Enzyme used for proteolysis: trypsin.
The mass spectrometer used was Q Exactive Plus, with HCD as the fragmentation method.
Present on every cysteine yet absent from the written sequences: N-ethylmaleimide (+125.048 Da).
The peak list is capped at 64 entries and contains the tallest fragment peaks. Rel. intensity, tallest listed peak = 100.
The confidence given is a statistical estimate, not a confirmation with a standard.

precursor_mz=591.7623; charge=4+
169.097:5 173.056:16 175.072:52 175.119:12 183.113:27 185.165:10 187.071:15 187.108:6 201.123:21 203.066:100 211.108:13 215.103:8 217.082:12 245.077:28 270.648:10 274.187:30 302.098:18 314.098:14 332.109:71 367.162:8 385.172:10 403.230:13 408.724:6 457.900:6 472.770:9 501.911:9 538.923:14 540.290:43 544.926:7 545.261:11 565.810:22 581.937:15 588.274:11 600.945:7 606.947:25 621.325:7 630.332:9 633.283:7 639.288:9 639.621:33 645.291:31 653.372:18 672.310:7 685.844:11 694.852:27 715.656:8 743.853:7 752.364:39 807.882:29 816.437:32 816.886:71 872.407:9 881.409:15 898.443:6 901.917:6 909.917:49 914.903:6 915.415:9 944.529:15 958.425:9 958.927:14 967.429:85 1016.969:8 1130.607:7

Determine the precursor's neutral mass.
Taking the proton mass 1.00728 off the m/z and then multiplying by 4 gives 2363.020 Da.

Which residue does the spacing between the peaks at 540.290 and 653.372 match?
The gap comes to 113.082. The residue that fits is leucine or isoleucine (L/I), residue mass 113.084.

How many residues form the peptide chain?
The peptide has 19 residues.

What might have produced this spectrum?
* SDEVDGEEDEEWKYIHEVR, very strong

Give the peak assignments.
203.07 b2; 967.43 y15++; 332.11 b3; 816.89 y12++; 175.07 a2; 909.92 y14++; 540.29 y4; 752.36 y11++; 816.44 y6; 645.29 y15+++; 274.19 y2; 807.88 y12-H2O++; 245.08 int. DE; 694.85 y10++; 606.95 y14+++; 565.81 y8++; 302.10 int. DGE; 653.37 y5; 173.06 int. DG; 187.07 int. GE; 881.41 y13++; 944.53 y7; 958.93 y15-NH3++; 314.10 b3-H2O; 403.23 y3; 217.08 int. DE-CO; 175.12 y1; 685.84 y10-H2O++; 545.26 y12+++ isotope; 270.65 y4++; 872.41 y13-H2O++; 958.43 y15-H2O++; 472.77 y7++; 501.91 y11+++; 630.33 y9++; 1016.97 y16++; 215.10 int. VD; 621.33 y9-H2O++; 544.93 y12+++; 1130.61 y8; 743.85 y11-NH3++; 187.11 int. VD-CO; 408.72 y6++

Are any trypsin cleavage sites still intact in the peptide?
1, C-terminal to K13.